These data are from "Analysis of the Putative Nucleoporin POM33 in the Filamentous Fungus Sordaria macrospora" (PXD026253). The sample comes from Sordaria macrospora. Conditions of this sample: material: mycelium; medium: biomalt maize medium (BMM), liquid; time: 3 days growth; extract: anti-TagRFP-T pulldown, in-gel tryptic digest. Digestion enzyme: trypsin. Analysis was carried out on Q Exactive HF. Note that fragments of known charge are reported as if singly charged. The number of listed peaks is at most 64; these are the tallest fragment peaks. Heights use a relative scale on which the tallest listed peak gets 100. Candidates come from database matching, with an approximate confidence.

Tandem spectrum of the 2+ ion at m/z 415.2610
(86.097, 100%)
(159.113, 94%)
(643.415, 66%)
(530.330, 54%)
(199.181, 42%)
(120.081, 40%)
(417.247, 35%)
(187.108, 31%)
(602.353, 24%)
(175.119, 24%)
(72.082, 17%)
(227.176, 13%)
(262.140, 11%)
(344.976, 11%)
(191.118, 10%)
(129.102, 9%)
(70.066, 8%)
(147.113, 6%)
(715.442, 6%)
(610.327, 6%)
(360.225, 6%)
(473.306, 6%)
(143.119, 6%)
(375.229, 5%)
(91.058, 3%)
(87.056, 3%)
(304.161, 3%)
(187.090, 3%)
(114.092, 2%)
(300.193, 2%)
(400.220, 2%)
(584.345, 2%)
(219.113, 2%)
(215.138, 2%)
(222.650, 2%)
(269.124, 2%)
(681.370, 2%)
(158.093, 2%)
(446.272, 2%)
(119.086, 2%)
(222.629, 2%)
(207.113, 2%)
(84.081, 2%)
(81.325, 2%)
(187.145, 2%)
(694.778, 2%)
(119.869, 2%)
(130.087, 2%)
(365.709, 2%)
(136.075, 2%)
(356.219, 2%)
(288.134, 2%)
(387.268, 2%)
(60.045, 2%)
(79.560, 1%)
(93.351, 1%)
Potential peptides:
1) SVLLIER	65%
2) SVILLER	30%
Measured neutral mass: 828.507 Da
Peak assignments, taking the likeliest candidate: {"a1": 60.045, "immonium V": 72.082, "immonium L/I": 86.097, "y1-NH3": 158.093, "a2": 159.113, "y1": 175.119, "b2": 187.108, "internal-LL-CO": 199.181, "internal-LL": 227.176, "b3": 300.193, "y2": 304.161, "internal-LIE": 356.219, "y3-NH3": 400.220, "y3": 417.247, "y4": 530.330, "y5": 643.415}